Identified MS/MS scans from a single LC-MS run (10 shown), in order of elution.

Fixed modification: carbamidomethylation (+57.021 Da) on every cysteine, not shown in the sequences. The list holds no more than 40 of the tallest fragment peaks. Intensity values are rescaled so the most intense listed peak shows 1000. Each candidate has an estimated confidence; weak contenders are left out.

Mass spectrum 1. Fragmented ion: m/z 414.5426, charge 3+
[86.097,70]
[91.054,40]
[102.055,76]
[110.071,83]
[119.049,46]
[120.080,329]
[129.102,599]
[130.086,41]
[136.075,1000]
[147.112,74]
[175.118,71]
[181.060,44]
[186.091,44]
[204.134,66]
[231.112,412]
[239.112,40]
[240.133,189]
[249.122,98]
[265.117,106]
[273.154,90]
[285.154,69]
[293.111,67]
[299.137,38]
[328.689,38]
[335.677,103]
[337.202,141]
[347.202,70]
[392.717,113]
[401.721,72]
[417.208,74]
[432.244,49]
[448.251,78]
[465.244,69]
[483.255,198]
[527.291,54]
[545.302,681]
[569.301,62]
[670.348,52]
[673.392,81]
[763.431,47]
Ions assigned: 175.118: y1 +R, 347.202: y3 +TA, 448.251: y4 +T, 545.302: y5 +P, 273.154: y5++, 673.392: y6 +K, 337.202: y6++, 401.721: y7++ +E, 483.255: y8++ +Y, 527.291: y5-H2O, 328.689: y6-NH3++, 392.717: y7-H2O++, 102.055: a1, 249.122: a2, 265.117: int. YE-CO, 293.111: int. YE, 120.080: imm(F), 136.075: imm(Y)
Possible identities:
- EFYEKPTTAR: confident
Modifications: none | Monoisotopic mass: 1240.6088 Da | Measured neutral mass: 1240.606 Da | Residues whose order the peaks leave open: E1-F2, T8-A9

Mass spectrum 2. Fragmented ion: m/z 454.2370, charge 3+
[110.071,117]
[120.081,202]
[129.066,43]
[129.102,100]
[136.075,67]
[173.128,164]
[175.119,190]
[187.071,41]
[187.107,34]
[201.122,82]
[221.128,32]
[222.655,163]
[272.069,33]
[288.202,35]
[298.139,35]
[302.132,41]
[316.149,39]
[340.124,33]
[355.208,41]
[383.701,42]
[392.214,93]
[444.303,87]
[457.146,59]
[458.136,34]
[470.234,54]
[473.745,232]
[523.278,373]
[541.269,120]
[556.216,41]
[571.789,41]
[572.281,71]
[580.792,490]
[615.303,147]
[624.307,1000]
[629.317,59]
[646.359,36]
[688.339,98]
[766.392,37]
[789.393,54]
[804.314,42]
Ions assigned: 175.119: y1 +R, 444.303: y3 +LR, 222.655: y3++, 646.359: y5 +SD, 392.214: y6++ +H, 473.745: y7++ +Y, 523.278: y8++ +V, 580.792: y9++ +D, 624.307: y10++ +S, 201.122: b2 +LS, 316.149: b3 +D, 766.392: y6-NH3, 383.701: y6-NH3++, 571.789: y9-H2O++, 572.281: y9-NH3++, 615.303: y10-H2O++, 298.139: b3-H2O, 173.128: a2, 302.132: int. SDV, 340.124: int. HSD, 110.071: imm(H), 136.075: imm(Y)
Possible identities:
- LSDVYHSDLRR: confident
Modifications: none | Monoisotopic mass: 1359.6895 Da | Measured neutral mass: 1359.689 Da | Residues whose order the peaks leave open: S7-D8, L9-R10

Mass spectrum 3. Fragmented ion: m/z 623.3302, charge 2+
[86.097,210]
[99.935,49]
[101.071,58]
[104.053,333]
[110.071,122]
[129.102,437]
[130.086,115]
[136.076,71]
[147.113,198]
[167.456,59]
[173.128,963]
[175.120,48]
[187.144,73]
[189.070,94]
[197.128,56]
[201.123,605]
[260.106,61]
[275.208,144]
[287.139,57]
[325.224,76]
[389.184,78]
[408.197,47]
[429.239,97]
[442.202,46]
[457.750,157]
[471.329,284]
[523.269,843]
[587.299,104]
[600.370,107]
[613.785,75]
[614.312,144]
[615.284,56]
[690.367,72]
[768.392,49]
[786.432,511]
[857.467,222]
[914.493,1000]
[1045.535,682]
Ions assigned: 147.113: y1 +K, 275.208: y2 +K, 471.329: y4 +PV, 600.370: y5 +E, 786.432: y7 +GE, 857.467: y8 +A, 429.239: y8++, 914.493: y9 +G, 457.750: y9++, 1045.535: y10 +M, 523.269: y10++, 201.123: b2 +SL, 389.184: b4 +MG, 129.102: y1-H2O, 130.086: y1-NH3, 173.128: a2, 189.070: int. MG, 197.128: int. PV, 260.106: int. MGA, 325.224: int. PVK, 86.097: imm(L/I), 104.053: imm(M)
Possible identities:
- SLMGAGEEPVKK: confident
Modifications: none | Monoisotopic mass: 1244.6435 Da | Measured neutral mass: 1244.646 Da | Residues whose order the peaks leave open: S1-L2, G6-E7, P9-V10

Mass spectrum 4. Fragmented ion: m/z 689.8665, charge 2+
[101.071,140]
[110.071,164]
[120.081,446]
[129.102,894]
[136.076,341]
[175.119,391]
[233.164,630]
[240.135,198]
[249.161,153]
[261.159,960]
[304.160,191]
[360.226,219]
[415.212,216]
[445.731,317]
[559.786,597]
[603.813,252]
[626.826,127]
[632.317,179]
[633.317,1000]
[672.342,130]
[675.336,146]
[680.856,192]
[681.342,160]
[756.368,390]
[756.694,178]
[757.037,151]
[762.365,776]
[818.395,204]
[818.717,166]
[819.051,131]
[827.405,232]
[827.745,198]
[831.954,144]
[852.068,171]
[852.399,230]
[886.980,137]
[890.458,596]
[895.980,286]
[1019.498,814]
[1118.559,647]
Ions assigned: 175.119: y1 +R, 304.160: y2 +E, 633.317: y5 +SLE, 762.365: y6 +E, 890.458: y7 +K, 445.731: y7++, 1019.498: y8 +E, 1118.559: y9 +V, 559.786: y9++, 261.159: b2 +LF, 360.226: b3 +V, 233.164: a2, 680.856: prec-H2O++, 681.342: prec-NH3++, 120.081: imm(F)
Possible identities:
- LFVEKESLEER: confident
Modifications: none | Monoisotopic mass: 1377.7140 Da | Measured neutral mass: 1377.718 Da | Residues whose order the peaks leave open: L1-F2, S7-E9

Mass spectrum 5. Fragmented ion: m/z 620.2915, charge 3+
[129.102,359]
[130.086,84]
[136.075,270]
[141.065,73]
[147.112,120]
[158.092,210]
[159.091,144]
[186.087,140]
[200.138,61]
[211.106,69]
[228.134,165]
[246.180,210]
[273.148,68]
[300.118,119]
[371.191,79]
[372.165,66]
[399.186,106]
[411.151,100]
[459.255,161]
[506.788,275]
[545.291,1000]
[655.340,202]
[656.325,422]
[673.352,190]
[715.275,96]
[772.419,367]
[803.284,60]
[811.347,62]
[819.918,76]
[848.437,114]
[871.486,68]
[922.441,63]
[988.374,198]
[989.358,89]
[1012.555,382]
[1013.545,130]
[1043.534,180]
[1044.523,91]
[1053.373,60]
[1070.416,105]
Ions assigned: 147.112: y1 +K, 246.180: y2 +V, 545.291: y5 +PSD, 273.148: y5++, 673.352: y6 +Q, 772.419: y7 +V, 871.486: y8 +V, 1043.534: y10 +GD, 186.087: b2 +NA, 372.165: b3 +W, 715.275: b6 +DNN, 988.374: b9 +TGD, 129.102: y1-H2O, 130.086: y1-NH3, 655.340: y6-H2O, 656.325: y6-NH3, 1070.416: b10-NH3, 158.092: a2, 200.138: int. VQ-CO, 228.134: int. VQ, 300.118: int. PSD, 371.191: int. GDVV, 399.186: int. PSDV, 159.091: imm(W)
Possible identities:
- NAWDNNTGDVVQPSDVK: confident
Modifications: none | Monoisotopic mass: 1857.8493 Da | Measured neutral mass: 1857.853 Da | Residues whose order the peaks leave open: N1-A2, D4-N6, G8-D9, P13-D15

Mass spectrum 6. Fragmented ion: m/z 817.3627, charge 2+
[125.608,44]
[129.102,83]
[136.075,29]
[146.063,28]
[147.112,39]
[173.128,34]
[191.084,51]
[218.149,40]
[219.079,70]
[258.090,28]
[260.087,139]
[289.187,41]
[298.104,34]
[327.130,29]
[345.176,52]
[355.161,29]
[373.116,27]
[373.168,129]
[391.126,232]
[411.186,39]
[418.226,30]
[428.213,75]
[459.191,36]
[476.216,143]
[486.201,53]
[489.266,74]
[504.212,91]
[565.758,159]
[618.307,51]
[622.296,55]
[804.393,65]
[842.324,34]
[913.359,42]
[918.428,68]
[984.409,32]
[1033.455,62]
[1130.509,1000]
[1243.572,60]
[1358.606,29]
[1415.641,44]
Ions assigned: 147.112: y1 +K, 218.149: y2 +A, 289.187: y3 +A, 418.226: y4 +E, 489.266: y5 +A, 618.307: y6 +E, 804.393: y7 +W, 918.428: y8 +N, 1033.455: y9 +D, 1130.509: y10 +P, 565.758: y10++, 622.296: y11++ +L, 1358.606: y12 +D, 1415.641: y13 +G, 219.079: b2 +MS, 391.126: b4 +GD, 504.212: b5 +L, 129.102: y1-H2O, 258.090: b3-H2O, 373.116: b4-H2O, 486.201: b5-H2O, 191.084: a2, 476.216: a5, 260.087: int. SGD, 327.130: int. PDN, 373.168: int. SGDL
Possible identities:
- MSGDLPDNWEAEAAK: confident
Modifications: none | Monoisotopic mass: 1632.7090 Da | Measured neutral mass: 1632.711 Da | Residues whose order the peaks leave open: M1-S2

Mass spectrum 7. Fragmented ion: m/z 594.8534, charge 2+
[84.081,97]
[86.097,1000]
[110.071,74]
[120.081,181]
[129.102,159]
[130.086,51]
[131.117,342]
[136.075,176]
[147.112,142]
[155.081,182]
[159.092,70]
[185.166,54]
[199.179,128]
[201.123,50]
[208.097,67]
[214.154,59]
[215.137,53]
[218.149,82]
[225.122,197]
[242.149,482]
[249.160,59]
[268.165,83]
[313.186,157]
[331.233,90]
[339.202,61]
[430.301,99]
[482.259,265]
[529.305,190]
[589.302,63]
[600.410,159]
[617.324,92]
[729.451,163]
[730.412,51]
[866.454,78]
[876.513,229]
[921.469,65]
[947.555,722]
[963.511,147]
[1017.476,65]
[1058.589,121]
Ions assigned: 147.112: y1 +K, 218.149: y2 +A, 331.233: y3 +I, 430.301: y4 +V, 600.410: y6 +GI, 729.451: y7 +E, 876.513: y8 +F, 947.555: y9 +A, 242.149: b2 +LQ, 313.186: b3 +A, 589.302: b5 +FE, 129.102: y1-H2O, 130.086: y1-NH3, 201.123: y2-NH3, 1058.589: y10-NH3, 529.305: y10-H2O++, 225.122: b2-NH3, 214.154: a2, 84.081: imm(K-NH3), 86.097: imm(L/I), 120.081: imm(F)
Possible identities:
- LQAFEGIVIAK: confident
Modifications: none | Monoisotopic mass: 1187.6914 Da | Measured neutral mass: 1187.692 Da | Residues whose order the peaks leave open: L1-Q2, G6-I7

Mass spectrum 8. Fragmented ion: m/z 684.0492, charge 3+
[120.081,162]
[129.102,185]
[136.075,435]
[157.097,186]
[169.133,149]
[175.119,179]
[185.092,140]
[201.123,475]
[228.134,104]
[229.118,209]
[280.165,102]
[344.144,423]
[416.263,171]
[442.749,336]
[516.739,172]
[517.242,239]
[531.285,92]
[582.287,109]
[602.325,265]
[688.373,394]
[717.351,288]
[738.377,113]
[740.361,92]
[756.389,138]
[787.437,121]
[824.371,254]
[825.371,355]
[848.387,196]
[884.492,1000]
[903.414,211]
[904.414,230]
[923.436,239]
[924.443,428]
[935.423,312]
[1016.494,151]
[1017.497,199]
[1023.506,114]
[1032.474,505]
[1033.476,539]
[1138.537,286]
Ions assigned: 175.119: y1 +R, 688.373: y7, 787.437: y8 +V, 884.492: y9 +P, 442.749: y9++, 157.097: b2 +GV, 228.134: b3 +A, 756.389: b9, 738.377: b9-H2O, 129.102: a2
Possible identities:
- GVAVEATGAPISIPVGQGTLGR: fairly confident
Modifications: none | Monoisotopic mass: 2049.1219 Da | Measured neutral mass: 2049.126 Da | Residues whose order the peaks leave open: G1-V2, V4-A9, P10-I13, G16-G21

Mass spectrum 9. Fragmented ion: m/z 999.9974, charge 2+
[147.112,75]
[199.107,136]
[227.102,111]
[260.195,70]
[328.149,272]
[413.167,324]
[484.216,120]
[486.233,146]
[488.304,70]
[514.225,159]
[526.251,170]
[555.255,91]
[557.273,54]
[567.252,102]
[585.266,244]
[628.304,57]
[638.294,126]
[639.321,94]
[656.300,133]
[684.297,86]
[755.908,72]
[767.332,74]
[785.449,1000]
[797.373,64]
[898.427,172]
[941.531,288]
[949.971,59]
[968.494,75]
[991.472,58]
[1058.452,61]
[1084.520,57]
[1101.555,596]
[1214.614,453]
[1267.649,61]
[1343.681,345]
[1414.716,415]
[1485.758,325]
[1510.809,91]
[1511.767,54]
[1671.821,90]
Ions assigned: 147.112: y1 +K, 260.195: y2 +I, 488.304: y4 +DI, 941.531: y9, 1101.555: y10 +C, 1343.681: y12 +EI, 1414.716: y13 +A, 1485.758: y14 +A, 1671.821: y15 +W, 199.107: b2 +TP, 328.149: b3 +E, 514.225: b4 +W, 585.266: b5 +A, 656.300: b6 +A, 898.427: b8 +EI, 1058.452: b9 +C, 1084.520: y10-NH3, 567.252: b5-H2O, 638.294: b6-H2O, 767.332: b7-H2O, 486.233: a4, 557.273: a5, 628.304: a6, 991.472: prec-NH3++, 227.102: int. PE, 413.167: int. PAED, 484.216: int. PEWA, 526.251: int. PAEDI, 555.255: int. PEWAA, 684.297: int. PEWAAE
Possible identities:
- TPEWAAEICGVPAEDIIK: confident
Modifications: only the fixed ones | Monoisotopic mass: 1997.9768 Da | Measured neutral mass: 1997.980 Da | Residues whose order the peaks leave open: T1-P2, E7-I8, G10-E14, D15-I16

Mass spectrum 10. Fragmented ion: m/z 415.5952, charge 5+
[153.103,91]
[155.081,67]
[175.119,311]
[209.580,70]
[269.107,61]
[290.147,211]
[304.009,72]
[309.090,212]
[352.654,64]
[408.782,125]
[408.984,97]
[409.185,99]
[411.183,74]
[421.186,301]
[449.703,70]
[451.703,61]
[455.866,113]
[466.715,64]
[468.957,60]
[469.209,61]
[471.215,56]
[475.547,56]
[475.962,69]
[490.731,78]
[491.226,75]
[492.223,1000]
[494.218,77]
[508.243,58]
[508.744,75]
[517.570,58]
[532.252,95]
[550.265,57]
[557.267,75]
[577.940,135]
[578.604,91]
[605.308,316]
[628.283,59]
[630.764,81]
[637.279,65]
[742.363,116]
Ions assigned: 175.119: y1 +R, 290.147: y2 +D, 421.186: y3 +M, 492.223: y4 +A, 605.308: y5 +I, 742.363: y6 +H, 451.703: y7++ +C, 508.243: y8++ +L, 532.252: y13+++, 577.940: y14+++ +H, 628.283: y10-H2O++, 269.107: int. MH, 411.183: int. LCH
Possible identities:
- NPMHLAHEELCHIAMDR: confident
Modifications: only the fixed ones | Monoisotopic mass: 2072.9343 Da | Measured neutral mass: 2072.940 Da | Residues whose order the peaks leave open: N1-M3, L5-E9

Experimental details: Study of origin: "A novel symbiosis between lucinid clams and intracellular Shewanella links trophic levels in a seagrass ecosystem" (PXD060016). Conditions of this sample: organism: Loripes orbiculatus with symbionts (Candidatus Thiodiazotropha taylori, Shewanella sp.); material: gill tissue; setting: intertidal seagrass sediment. The digestion used trypsin. For these measurements the instrument was Q Exactive HF and fragmentation was done by HCD.